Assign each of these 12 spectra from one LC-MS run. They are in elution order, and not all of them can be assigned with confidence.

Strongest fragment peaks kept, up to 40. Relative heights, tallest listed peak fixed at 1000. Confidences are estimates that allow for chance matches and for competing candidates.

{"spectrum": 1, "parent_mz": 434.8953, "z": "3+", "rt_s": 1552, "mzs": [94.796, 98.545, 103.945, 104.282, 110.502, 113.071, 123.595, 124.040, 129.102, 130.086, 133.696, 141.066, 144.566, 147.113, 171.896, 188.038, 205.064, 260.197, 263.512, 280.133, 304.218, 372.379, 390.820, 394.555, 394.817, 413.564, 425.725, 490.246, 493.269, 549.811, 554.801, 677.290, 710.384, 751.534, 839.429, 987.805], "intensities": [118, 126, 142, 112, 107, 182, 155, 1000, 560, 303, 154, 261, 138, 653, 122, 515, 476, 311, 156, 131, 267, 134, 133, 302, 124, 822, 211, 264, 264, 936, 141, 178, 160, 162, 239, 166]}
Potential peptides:
  GM[Oxidation]LERPVDEIK, 0.90
Labelled peaks: y1 147.113, y2 260.197, y8^2+ 493.269, y9^2+ 549.811, b2 205.064, y1-H2O 129.102, y1-NH3 130.086, b2-CH4SO 141.066, p-CH4SO^3+ 413.564

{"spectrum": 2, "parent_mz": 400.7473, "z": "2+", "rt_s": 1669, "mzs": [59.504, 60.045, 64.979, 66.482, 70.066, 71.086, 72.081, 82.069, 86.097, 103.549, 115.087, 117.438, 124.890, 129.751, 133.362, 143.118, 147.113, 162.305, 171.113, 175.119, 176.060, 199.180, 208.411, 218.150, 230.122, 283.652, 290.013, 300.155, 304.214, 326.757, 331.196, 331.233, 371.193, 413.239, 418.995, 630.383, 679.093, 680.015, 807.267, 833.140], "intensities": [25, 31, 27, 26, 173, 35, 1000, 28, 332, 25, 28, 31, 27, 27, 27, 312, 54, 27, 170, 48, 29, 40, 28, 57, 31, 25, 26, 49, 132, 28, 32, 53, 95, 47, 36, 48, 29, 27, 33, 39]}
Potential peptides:
  VAADIIAK, 0.85
Labelled peaks: y1 147.113, y2 218.150, y3 331.233, y6 630.383, b2 171.113, a2 143.118, int(ADI) 300.155, int(AADI) 371.193, int(ADII) 413.239, immonium V 72.081, immonium L/I 86.097

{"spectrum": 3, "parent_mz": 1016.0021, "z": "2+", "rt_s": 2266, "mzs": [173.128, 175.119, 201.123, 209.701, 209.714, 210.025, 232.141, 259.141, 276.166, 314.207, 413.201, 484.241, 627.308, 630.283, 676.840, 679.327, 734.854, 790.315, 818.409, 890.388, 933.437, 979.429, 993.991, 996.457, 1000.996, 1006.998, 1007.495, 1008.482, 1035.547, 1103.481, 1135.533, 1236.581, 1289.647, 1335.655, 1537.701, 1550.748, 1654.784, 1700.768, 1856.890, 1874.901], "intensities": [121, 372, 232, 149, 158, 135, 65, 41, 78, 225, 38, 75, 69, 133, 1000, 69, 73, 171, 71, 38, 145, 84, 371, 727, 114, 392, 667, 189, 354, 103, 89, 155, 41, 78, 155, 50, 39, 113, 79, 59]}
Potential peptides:
  SLLYSDVTRPGGNMYTTR, 0.90
Labelled peaks: y1 175.119, y2 276.166, y9 996.457, y11^2+ 627.308, y12^2+ 676.840, b2 201.123, b3 314.207, b6 679.327, b9 1035.547, b15 1654.784, b17 1856.890, y2-NH3 259.141, y9-NH3 979.429, y10-NH3 1135.533, y11-NH3 1236.581, y12-NH3 1335.655, y14-NH3 1537.701, y15-NH3 1700.768, a2 173.128, p-H2O^2+ 1006.998, p-NH3^2+ 1007.495

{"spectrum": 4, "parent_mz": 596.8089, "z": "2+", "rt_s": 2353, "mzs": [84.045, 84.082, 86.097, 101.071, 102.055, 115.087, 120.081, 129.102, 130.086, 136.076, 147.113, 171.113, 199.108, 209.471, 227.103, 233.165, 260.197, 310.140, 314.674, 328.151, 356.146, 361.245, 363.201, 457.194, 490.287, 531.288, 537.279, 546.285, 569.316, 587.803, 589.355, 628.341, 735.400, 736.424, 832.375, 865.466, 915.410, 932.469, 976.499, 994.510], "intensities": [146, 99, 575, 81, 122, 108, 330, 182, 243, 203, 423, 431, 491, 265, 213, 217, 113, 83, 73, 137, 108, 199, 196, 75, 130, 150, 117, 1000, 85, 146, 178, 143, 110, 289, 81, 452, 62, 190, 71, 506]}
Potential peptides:
  TPEEFVETIK, 0.99
Labelled peaks: y1 147.113, y2 260.197, y3 361.245, y4 490.287, y5 589.355, y6 736.424, y7 865.466, y8 994.510, y9^2+ 546.285, b2 199.108, b3 328.151, b4 457.194, b7 832.375, y1-H2O 129.102, y1-NH3 130.086, y8-H2O 976.499, y9-H2O^2+ 537.279, b3-H2O 310.140, b8-H2O 915.410, a2 171.113, p-H2O^2+ 587.803, int(PE) 227.103, int(PEE) 356.146, immonium E-H2O 84.045, immonium K-NH3 84.082, immonium L/I 86.097, immonium E 102.055, immonium F 120.081

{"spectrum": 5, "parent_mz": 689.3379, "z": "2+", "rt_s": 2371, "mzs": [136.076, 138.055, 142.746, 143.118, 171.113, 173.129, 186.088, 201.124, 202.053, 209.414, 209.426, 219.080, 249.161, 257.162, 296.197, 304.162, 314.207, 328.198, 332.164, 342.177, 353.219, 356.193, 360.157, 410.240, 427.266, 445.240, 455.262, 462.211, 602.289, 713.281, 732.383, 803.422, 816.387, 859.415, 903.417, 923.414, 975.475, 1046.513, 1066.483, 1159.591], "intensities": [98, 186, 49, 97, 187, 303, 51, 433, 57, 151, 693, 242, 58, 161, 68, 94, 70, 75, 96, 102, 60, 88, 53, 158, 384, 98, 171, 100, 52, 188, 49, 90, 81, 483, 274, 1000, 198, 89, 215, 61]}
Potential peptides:
  GLAGGVPIGAMM[Oxidation]C[Carbamidomethyl]K, 0.50
  GLAGGVPIGAM[Oxidation]MC[Carbamidomethyl]K, 0.35
Labelled peaks for the leading candidate: y6 713.281, y8 923.414, y8^2+ 462.211, b2 171.113, b5 356.193, b6 455.262, y8-CH4SO 859.415, a2 143.118, a5 328.198, a6 427.266, int(AGG) 186.088

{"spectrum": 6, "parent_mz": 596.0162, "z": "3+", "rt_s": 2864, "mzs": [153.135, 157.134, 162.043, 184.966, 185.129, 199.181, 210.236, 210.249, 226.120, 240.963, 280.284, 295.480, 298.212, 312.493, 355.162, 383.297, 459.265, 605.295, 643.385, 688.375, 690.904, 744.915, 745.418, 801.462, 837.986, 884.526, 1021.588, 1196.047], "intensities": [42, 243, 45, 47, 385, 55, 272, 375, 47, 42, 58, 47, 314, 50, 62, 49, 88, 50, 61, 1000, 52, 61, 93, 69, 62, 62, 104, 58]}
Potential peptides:
  LALLPQEHLQALGNLR, 0.90
Labelled peaks: y4 459.265, y6 643.385, y8 884.526, y9 1021.588, y12^2+ 688.375, y13^2+ 744.915, y14^2+ 801.462, b2 185.129, b3 298.212, a2 157.134, int(PQ) 226.120, int(PQE) 355.162, y13^2+ isotope 745.418

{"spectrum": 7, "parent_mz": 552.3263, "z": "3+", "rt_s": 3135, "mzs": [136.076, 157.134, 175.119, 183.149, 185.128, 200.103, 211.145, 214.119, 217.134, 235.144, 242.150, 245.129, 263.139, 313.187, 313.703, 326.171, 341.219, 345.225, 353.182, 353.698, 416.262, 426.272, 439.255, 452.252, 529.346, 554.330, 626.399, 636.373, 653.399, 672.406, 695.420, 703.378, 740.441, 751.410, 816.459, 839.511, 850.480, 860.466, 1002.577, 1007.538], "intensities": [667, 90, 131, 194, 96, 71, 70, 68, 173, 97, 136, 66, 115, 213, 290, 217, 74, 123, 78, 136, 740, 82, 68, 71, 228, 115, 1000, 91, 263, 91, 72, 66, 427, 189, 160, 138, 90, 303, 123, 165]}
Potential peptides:
  IAQLQVYVNPIAVAR, 0.99
Labelled peaks: y1 175.119, y3 345.225, y4 416.262, y5 529.346, y6 626.399, y6^2+ 313.703, y7 740.441, y8 839.511, y9 1002.577, b2 185.128, b3 313.187, b4 426.272, b5 554.330, b6 653.399, b7 816.459, b6-NH3 636.373, a2 157.134, int(PI-CO) 183.149, int(AQ) 200.103, int(PI) 211.145, int(VN) 214.119, int(VY-CO) 235.144, int(QL) 242.150, int(VY) 263.139, int(LQV) 341.219, immonium Y 136.076

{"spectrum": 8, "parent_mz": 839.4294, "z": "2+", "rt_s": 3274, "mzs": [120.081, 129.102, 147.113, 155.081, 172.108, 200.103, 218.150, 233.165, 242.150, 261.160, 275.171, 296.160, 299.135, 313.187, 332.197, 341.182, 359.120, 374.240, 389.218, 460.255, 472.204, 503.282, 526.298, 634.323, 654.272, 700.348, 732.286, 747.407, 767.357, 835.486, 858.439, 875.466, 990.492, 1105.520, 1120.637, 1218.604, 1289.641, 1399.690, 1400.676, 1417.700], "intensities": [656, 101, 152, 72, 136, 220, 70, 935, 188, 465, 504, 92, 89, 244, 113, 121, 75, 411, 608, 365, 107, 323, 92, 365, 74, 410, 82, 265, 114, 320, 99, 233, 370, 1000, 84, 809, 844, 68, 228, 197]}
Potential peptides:
  FLQALDDQLMEVGAK, 0.99
Labelled peaks: y1 147.113, y2 218.150, y3 275.171, y4 374.240, y5 503.282, y6 634.323, y7 747.407, y8 875.466, y9 990.492, y10 1105.520, y11 1218.604, y12 1289.641, y13 1417.700, b2 261.160, b3 389.218, b4 460.255, y1-H2O 129.102, y8-NH3 858.439, y13-H2O 1399.690, y13-NH3 1400.676, y13-H2O^2+ 700.348, a2 233.165, int(QA-CO) 172.108, int(QA) 200.103, int(LQ) 242.150, int(LQA) 313.187, int(DDQ) 359.120, int(LDDQ) 472.204, immonium F 120.081

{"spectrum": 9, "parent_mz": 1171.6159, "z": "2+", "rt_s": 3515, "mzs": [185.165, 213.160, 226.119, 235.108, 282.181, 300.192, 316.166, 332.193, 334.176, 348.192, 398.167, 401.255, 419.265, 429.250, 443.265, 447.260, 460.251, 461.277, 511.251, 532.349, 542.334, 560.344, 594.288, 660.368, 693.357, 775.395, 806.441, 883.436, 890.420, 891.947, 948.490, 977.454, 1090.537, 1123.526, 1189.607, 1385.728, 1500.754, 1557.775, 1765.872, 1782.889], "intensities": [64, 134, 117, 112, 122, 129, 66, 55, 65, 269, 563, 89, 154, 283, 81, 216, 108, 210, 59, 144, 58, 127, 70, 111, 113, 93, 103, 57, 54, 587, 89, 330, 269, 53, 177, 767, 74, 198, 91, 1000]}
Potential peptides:
  LVSFLPQGDPVVISDDSLGANAK, 0.99
Labelled peaks: y3 332.193, y5 460.251, y7 660.368, y8 775.395, y9 890.420, y10 977.454, y11 1090.537, y12 1189.607, y14 1385.728, y15 1500.754, y16 1557.775, y18 1782.889, y18^2+ 891.947, y19^2+ 948.490, b2 213.160, b3 300.192, b4 447.260, b5 560.344, y18-NH3 1765.872, y18-NH3^2+ 883.436, b3-H2O 282.181, b4-H2O 429.250, b5-H2O 542.334, a2 185.165, a4 419.265, a5 532.349, int(PQ) 226.119, int(SF) 235.108, int(VSF-H2O) 316.166, int(VSF) 334.176, int(SFL) 348.192, int(PQGD) 398.167, int(PQGDPV) 594.288

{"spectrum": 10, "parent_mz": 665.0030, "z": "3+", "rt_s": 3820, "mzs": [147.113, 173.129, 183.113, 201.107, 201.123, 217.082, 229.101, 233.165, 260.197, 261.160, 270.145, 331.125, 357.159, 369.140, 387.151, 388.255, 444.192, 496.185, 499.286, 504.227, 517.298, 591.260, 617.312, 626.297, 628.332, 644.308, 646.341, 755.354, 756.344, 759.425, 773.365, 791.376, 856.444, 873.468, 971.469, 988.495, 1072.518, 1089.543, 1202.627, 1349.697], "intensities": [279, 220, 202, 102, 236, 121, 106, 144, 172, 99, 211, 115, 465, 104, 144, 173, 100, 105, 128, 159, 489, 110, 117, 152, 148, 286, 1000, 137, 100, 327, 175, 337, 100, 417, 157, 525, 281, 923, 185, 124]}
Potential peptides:
  LSSPMQFLTDNLEEQIK, 0.99
Labelled peaks: y1 147.113, y2 260.197, y3 388.255, y4 517.298, y5 646.341, y6 759.425, y7 873.468, y8 988.495, y9 1089.543, y10 1202.627, y11 1349.697, b2 201.123, b6 644.308, b7 791.376, y4-H2O 499.286, y5-H2O 628.332, y7-NH3 856.444, y8-NH3 971.469, y9-NH3 1072.518, b2-H2O 183.113, b3-H2O 270.145, b6-H2O 626.297, b7-H2O 773.365, a2 173.129, int(PM-CO) 201.107, int(TD) 217.082, int(PM) 229.101, int(FL-CO) 233.165, int(FL) 261.160, int(TDN) 331.125, int(PMQ) 357.159, int(EEQ-H2O) 369.140, int(EEQ) 387.151, int(SPMQ) 444.192, int(PMQF) 504.227, int(PMQFL) 617.312

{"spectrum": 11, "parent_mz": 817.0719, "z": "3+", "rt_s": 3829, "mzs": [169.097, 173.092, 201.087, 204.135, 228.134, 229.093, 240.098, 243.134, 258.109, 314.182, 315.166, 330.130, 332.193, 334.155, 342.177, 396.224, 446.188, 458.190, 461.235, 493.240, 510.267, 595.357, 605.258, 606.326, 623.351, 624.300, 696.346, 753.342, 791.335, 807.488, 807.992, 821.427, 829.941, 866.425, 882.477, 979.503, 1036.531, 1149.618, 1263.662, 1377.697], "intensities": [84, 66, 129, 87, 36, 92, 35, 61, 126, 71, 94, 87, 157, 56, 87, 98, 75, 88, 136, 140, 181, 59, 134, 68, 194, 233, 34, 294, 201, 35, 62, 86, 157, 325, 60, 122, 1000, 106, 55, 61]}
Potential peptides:
  AEEQFWPALNNIGLIEYEQGK, 0.99
Labelled peaks: y2 204.135, y3 332.193, y4 461.235, y5 624.300, y6 753.342, y7 866.425, y8 979.503, y9 1036.531, y10 1149.618, y11 1263.662, y12 1377.697, y15^2+ 829.941, b2 201.087, b3 330.130, b4 458.190, b5 605.258, b6 791.335, y3-H2O 314.182, y3-NH3 315.166, y15-NH3^2+ 821.427, a2 173.092, int(PA) 169.097, int(LN) 228.134, int(NN) 229.093, int(EQ-H2O) 240.098, int(IE) 243.134, int(EQ) 258.109, int(FW) 334.155, int(LNN) 342.177, int(PALN) 396.224, int(PALNN) 510.267, int(PALNNI) 623.351

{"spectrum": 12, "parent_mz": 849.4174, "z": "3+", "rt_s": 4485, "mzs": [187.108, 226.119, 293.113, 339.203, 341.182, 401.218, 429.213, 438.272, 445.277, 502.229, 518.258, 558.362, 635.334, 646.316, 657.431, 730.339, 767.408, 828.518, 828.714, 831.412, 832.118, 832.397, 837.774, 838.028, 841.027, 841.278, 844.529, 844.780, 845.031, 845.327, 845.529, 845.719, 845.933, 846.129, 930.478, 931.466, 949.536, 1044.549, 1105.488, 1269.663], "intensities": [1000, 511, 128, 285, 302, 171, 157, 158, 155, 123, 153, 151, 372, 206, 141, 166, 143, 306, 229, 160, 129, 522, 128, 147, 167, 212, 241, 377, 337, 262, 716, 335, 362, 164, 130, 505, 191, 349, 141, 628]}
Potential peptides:
  TVPEMLQYDLDYEYEVIANLK, 0.60
Labelled peaks: y4 445.277, y5 558.362, y6 657.431, y8 949.536

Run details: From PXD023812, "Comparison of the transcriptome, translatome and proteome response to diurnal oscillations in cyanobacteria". The sample is from Synechocystis sp. PCC 6803 substr. GT-I. Sample conditions: strain: PCC 6803 substrain GT-I; material: cells; medium: BG-11; setting: turbidostat photobioreactor, artificial day-night light regime, 7% CO2. Protein cleavage by trypsin. Instrument used: Q Exactive HF. Fragmentation used: HCD.